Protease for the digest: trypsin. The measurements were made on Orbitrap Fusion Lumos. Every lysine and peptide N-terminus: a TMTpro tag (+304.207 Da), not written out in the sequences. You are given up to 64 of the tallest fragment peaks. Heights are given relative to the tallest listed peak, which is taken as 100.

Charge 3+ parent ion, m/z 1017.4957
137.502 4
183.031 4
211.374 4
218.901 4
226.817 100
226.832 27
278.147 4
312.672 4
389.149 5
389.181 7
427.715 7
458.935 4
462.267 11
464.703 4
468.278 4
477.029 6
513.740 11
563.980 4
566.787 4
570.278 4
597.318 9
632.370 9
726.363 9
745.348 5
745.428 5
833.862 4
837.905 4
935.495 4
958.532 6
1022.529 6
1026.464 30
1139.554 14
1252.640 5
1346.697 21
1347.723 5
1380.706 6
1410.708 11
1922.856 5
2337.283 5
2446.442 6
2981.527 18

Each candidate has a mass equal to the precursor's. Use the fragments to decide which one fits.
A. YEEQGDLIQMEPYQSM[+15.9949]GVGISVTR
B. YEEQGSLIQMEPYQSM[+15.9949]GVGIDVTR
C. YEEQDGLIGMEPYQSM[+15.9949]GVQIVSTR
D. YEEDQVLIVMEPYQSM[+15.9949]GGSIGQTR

A, which is YEEQGDLIQMEPYQSM[+15.9949]GVGISVTR. Matched fragment ions of the b and y series: 12 for A, 3 for B, 7 for C and 3 for D.

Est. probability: 0.99
Peak labels: 389.15 QME internal, 389.18 PYQ internal, 462.27 y4, 468.28 b1, 566.79 y11-H2O++, 597.32 b2, 632.37 y6, 726.36 b3, 935.50 y9, 958.53 y10-CH4SO, 1022.53 y10, 1026.46 b6, 1139.55 b7, 1252.64 b8, 1346.70 y13-CH4SO, 1380.71 b9, 1410.71 y13